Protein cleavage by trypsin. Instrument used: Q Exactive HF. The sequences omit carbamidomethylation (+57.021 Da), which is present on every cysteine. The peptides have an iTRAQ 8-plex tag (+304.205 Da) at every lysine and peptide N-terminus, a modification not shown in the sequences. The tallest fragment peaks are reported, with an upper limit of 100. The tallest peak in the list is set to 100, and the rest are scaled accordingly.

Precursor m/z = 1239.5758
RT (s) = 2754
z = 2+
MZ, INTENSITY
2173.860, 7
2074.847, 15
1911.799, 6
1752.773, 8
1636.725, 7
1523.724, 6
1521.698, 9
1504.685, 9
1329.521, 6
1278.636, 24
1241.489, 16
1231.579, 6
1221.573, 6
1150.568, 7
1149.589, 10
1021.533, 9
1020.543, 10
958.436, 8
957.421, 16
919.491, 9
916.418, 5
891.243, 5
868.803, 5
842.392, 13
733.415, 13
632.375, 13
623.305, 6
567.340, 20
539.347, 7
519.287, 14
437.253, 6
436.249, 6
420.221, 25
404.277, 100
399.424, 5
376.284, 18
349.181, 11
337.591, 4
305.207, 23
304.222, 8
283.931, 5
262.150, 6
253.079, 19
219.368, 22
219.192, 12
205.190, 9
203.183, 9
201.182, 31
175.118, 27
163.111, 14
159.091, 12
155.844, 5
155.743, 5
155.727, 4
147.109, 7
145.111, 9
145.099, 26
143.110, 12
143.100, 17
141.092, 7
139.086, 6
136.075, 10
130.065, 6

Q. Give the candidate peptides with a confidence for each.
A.
- VYCDDQDEETWTLVASSR: 0.99

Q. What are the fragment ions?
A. 404.28: b1, 175.12: y1, 420.22: y4, 1278.64: y11, 567.34: b2, 376.28: a1, 957.42: b5, 2074.85: y17, 519.29: y5, 842.39: b4, 733.42: y7, 632.38: y6, 159.09: imm(W), 349.18: y3, 1020.54: y9, 136.08: imm(Y), 1149.59: y10, 919.49: y8, 1504.69: y13-NH3, 1521.70: y13, 539.35: a2, 1636.73: y14, 262.15: y2, 1911.80: y16

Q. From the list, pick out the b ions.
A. b1, b2, b4 and b5.

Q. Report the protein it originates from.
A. Remodeling and spacing factor 1 (C7M84_006086, A0A3R7N2D6), residues 161 to 178.